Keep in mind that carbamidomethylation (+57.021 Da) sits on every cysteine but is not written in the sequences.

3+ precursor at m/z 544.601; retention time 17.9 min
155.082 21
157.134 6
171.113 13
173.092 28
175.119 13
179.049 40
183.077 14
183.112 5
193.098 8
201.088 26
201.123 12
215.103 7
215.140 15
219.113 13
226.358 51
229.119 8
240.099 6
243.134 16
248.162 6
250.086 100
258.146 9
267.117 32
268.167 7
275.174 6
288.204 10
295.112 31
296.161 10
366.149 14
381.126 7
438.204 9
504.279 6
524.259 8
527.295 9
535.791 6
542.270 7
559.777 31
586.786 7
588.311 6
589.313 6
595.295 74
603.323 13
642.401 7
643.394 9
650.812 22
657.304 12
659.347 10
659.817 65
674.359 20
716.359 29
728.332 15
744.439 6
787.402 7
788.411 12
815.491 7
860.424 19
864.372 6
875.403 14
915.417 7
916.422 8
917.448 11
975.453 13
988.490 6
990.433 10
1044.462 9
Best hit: EALEAAEREETQQK (0.99)
Modified residues: none | Chemical formula: C66H110N20O28 | From protein: Homer protein homolog 3 (HOMER3, Q9NSC5) | Position in protein: 283-296 | Taxon: Homo sapiens
Annotated peaks: 173.092 [a2], 183.077 [b2-18], 201.088 [b2], 258.146 [y2-17], 275.174 [y2], 296.161 [b3-18], 504.279 [y4], 524.259 [y8^2], 559.777 [y9^2], 586.786 [y10-17^2], 595.295 [y10^2], 650.812 [y11-18^2], 659.817 [y11^2], 716.359 [y12^2]

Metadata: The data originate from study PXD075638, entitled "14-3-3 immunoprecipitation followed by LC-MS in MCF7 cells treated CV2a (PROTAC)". Sample source (organism): Homo sapiens. The study tests whether a molecular glue-based PROTAC (CV2a), linking a 14-3-3/ERα stabilizer to a VHL ligand, stabilizes the 14-3-3/ERα complex in cells. MCF7 cells were treated with vehicle (DMSO) or 10 µM CV2a for 6 or 24 h, and endogenous 14-3-3 was immunoprecipitated and its interactors were profiled by label-free LC-MS/MS. Pan-14-3-3 antibody immunoprecipitation from 1 mg lysate on protein A/G magnetic beads, on-bead trypsin digestion, C18 desalting; nanoLC C18 50 cm, 68 min gradient, Orbitrap Exploris 480, DDA HCD positive mode. Proteolytic enzyme: trypsin. Acquisition: HCD on Orbitrap Exploris 480.